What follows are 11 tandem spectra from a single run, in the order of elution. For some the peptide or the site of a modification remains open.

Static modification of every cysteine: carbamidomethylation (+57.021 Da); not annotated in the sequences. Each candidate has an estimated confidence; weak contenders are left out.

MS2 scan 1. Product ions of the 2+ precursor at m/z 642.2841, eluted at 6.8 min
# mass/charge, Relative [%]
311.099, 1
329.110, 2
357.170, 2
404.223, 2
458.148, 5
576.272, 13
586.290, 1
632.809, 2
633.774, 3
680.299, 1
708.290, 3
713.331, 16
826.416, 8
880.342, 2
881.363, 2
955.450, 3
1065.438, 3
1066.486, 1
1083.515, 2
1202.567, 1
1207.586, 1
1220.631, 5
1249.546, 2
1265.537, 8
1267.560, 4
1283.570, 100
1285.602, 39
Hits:
#1 (+27.99)-GDQELHGDQTR (prob. 0.75)
Interpreted peaks:
404.223,y3 +QTR
576.272,y5 +GD
713.331,y6 +H
357.170,y6++
826.416,y7 +L
955.450,y8 +E
1083.515,y9 +Q
329.110,b3 +(+27.99)-GDQ
458.148,b4 +E
708.290,b6 +LH
880.342,b8 +GD
1066.486,y9-NH3
311.099,b3-H2O
680.299,a6
633.774,precursor-NH3++

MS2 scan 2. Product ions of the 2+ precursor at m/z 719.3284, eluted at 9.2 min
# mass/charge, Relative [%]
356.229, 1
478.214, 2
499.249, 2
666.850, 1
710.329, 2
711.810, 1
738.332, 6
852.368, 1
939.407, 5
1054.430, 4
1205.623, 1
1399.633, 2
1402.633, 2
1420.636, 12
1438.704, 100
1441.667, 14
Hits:
#1 (+27.99)-KNIDSNPYDTDK (prob. 0.30)
Interpreted peaks:
478.214,y4
738.332,y6 +PY
852.368,y7 +N
939.407,y8 +S
1054.430,y9 +D
499.249,b4
356.229,a3
710.329,precursor-H2O++

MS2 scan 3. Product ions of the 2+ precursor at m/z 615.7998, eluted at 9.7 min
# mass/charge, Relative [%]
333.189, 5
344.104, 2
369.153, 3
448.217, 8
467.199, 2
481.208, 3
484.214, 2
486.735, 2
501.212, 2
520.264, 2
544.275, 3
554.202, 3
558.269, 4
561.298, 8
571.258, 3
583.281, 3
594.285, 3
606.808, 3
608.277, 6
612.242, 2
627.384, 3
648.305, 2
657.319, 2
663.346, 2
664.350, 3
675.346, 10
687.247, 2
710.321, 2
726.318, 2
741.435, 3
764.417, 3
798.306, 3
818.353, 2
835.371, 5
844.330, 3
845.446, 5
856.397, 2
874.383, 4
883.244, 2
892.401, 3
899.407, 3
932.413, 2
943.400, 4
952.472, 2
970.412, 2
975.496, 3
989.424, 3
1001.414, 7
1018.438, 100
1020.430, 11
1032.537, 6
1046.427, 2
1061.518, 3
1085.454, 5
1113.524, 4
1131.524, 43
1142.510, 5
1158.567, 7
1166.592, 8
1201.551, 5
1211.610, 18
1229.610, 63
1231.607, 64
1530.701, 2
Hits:
#1 VIGS(-18.01)GCNLDSAR (prob. 0.85)
Formula: C49H83N17O18S | Residues whose order the peaks leave open: S10-R12
Interpreted peaks:
333.189,y3 +SAR
448.217,y4 +D
561.298,y5 +L
675.346,y6 +N
835.371,y7 +C
892.401,y8 +G
481.208,y9++ +S(-18.01)
1018.438,y10 +G
1131.524,y11 +I
544.275,y5-NH3
657.319,y6-H2O
818.353,y7-NH3
874.383,y8-H2O
943.400,y9-H2O
1001.414,y10-NH3
501.212,y10-NH3++
1113.524,y11-H2O
344.104,int(GS(-18.01)GC)

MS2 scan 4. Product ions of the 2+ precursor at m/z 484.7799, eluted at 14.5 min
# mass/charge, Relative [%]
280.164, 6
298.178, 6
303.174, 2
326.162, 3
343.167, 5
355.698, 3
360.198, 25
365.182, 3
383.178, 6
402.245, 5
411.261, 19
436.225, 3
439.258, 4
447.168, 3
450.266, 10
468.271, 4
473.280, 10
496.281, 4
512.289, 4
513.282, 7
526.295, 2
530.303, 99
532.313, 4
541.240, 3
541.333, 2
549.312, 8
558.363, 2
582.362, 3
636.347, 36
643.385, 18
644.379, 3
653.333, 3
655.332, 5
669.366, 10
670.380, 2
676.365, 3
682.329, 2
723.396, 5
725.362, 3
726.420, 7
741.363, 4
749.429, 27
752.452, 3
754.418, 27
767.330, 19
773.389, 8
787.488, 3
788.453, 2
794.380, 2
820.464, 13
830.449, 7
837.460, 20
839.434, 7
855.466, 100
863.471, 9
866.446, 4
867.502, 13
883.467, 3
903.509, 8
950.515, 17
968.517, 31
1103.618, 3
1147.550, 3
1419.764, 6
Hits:
#1 LET(-18.01)LGIGQR (prob. 0.80)
#2 LE(-18.01)TLGIGQR (prob. 0.10)
The doubt is over which residue is modified.
Protein match: Methionine adenosyltransferase 2 subunit beta (Mat2b, Q99LB6) | Taxon: Mus musculus
Interpreted peaks under the best match:
303.174,y2 +QR
360.198,y3 +G
473.280,y4 +I
530.303,y5 +G
643.385,y6 +L
726.420,y7 +T(-18.01)
855.466,y8 +E
439.258,b4
496.281,b5 +G
343.167,y3-NH3
513.282,y5-NH3
837.460,y8-H2O
298.178,a3
411.261,a4

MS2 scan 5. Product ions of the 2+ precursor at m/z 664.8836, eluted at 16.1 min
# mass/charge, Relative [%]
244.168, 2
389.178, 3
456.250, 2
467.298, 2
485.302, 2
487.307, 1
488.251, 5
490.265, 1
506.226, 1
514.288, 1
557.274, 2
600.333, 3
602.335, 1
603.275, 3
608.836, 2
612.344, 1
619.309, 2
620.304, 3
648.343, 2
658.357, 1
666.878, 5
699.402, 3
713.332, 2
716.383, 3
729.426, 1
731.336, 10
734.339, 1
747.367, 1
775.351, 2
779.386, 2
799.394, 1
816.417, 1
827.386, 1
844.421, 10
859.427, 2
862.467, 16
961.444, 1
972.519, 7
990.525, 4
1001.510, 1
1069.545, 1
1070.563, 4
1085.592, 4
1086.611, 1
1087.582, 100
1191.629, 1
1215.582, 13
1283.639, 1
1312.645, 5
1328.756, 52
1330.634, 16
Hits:
#1 IKPQYVDQIPK (prob. 0.99)
Formula: C62H101N15O17 | Protein match: ATP-binding cassette sub-family E member 1 (Abce1, P61222) | Taxon: Mus musculus | Residues whose order the peaks leave open: I1-K2, P10-K11
Interpreted peaks:
244.168,y2 +PK
485.302,y4 +QI
600.333,y5 +D
699.402,y6 +V
862.467,y7 +Y
990.525,y8 +Q
1087.582,y9 +P
467.298,b4
729.426,b6 +YV
972.519,b8 +DQ
1085.592,b9 +I
1070.563,y9-NH3
612.344,b5-H2O
1328.756,precursor
488.251,int(PQYV)
506.226,int(QYVD)
603.275,int(PQYVD)
731.336,int(PQYVDQ)

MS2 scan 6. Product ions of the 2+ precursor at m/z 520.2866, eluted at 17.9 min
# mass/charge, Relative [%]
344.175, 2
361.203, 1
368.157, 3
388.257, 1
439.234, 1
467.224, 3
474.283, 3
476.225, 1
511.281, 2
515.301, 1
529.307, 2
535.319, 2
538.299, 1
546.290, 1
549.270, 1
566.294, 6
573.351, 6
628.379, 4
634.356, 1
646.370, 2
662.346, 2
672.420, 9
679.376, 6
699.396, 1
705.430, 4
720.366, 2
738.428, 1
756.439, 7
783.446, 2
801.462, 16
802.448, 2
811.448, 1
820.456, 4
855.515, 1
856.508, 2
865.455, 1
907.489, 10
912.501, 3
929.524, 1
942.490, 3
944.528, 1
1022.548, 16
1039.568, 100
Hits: none found

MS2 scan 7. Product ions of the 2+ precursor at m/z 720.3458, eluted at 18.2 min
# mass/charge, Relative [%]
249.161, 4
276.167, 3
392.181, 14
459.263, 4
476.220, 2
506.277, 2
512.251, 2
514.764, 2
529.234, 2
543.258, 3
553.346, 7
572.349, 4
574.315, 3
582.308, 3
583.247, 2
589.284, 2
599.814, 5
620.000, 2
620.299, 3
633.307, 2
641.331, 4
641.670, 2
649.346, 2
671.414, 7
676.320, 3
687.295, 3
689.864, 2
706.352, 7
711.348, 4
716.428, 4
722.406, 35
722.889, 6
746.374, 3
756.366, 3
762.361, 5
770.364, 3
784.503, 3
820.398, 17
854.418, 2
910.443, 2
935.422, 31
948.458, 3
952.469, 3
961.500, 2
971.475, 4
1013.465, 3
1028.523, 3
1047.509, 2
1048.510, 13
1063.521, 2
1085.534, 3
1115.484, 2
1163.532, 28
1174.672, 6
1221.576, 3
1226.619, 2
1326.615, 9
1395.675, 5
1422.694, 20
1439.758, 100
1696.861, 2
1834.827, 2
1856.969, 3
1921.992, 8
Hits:
#1 LYDLDND(-18.01)GYITR (prob. 0.80)
#2 LYDLDNDGYIT(-18.01)R (prob. 0.05)
The doubt is over which residue is modified.
Protein match: Neuronal calcium sensor 1 (Ncs1, Q8BNY6) | Taxon: Mus musculus
Interpreted peaks under the best match:
276.167,y2 +TR
706.352,y6
820.398,y7 +N
935.422,y8 +D
1048.510,y9 +L
1163.532,y10 +D
1326.615,y11 +Y
392.181,b3 +LYD
620.299,b5 +LD
249.161,a2
711.348,precursor-H2O++

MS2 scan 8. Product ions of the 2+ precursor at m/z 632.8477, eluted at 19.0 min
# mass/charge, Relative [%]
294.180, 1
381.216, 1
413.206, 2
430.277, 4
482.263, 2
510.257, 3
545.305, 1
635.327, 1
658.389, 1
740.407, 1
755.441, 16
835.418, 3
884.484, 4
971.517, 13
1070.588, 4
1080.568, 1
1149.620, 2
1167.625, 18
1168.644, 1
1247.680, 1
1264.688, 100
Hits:
#1 PPVSEPLDVVGR (prob. 0.99)
Formula: C56H93N15O18 | Protein match: Phosphofurin acidic cluster sorting protein 1 (Pacs1, Q8K212) | Taxon: Mus musculus | Residues whose order the peaks leave open: V9-R12
Interpreted peaks:
430.277,y4
545.305,y5 +D
658.389,y6 +L
755.441,y7 +P
884.484,y8 +E
971.517,y9 +S
1070.588,y10 +V
294.180,b3 +PPV
381.216,b4 +S
510.257,b5 +E
835.418,b8 +PLD
1149.620,y11-H2O
482.263,a5
1264.688,precursor
413.206,int(PVSE)

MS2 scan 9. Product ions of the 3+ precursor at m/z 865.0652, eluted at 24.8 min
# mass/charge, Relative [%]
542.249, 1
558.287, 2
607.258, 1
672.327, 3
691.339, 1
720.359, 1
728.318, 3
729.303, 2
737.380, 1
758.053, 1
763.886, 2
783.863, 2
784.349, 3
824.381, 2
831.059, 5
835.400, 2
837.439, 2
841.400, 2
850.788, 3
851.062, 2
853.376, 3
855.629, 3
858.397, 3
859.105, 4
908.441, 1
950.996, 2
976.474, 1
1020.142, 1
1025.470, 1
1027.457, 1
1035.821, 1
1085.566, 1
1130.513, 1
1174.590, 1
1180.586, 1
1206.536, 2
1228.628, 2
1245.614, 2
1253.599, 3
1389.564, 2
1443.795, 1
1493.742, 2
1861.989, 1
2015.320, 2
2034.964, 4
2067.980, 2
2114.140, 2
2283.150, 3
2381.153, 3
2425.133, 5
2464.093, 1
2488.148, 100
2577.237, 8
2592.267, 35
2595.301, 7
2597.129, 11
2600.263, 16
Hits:
#1 FFTCTAIGEPESIDW(+3.99)YNPQGEK (prob. 0.40)
Interpreted peaks:
558.287,y5
672.327,y6 +N
835.400,y7 +Y
1025.470,y8 +W(+3.99)
1253.599,y10 +ID
783.863,y13++ +PES
728.318,b6
841.400,b7 +I
1027.457,b9 +GE

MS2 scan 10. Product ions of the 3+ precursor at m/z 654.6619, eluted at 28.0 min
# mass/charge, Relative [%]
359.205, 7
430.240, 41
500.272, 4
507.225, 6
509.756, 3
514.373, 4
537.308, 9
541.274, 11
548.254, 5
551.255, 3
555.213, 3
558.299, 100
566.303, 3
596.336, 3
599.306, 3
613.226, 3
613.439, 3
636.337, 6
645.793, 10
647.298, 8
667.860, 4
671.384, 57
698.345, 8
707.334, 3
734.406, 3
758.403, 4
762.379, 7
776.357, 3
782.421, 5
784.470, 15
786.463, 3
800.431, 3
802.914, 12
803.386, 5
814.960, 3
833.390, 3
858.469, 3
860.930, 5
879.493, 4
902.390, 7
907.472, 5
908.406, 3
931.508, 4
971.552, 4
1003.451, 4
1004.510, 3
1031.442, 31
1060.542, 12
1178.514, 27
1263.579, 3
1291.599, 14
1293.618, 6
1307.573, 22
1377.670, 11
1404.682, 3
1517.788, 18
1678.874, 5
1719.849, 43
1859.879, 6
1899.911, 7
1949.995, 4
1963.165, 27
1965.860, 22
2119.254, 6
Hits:
#1 (+27.99)-TLDSWRDEFLIQASPR (prob. 0.50)
#2 T(+27.99)LDSWRDEFLIQASPR (prob. 0.25)
The doubt is over which residue is modified.
Interpreted peaks under the best match:
359.205,y3 +SPR
430.240,y4 +A
558.299,y5 +Q
671.384,y6 +I
784.470,y7 +L
1517.788,y12
802.914,y13++ +S
1719.849,y14 +D
1031.442,b8
1178.514,b9 +F
1291.599,b10 +L
1404.682,b11 +I
541.274,y5-NH3
507.225,b8-H2O++
1003.451,a8

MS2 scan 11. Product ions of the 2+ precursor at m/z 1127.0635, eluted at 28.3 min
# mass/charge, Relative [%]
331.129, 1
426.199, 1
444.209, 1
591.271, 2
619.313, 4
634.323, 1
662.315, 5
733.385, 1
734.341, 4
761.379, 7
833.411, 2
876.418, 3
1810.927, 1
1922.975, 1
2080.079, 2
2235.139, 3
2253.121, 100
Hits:
#1 GDSALFAVN(+0.98)GFNILVDGGSDRK (prob. 0.80)
Interpreted peaks:
619.313,y6
734.341,y7 +D
833.411,y8 +V
1922.975,y18
331.129,b4
444.209,b5 +L
591.271,b6 +F
662.315,b7 +A
761.379,b8 +V
876.418,b9 +N(+0.98)
426.199,b5-H2O
634.323,a7
733.385,a8
2253.121,precursor

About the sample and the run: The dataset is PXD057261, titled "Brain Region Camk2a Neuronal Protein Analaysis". The specimen is from Mus musculus. The sample: extract: BONCAT-labelled protein enrichment (DBCO beads). Cleavage enzyme: trypsin. Acquired on timsTOF Pro.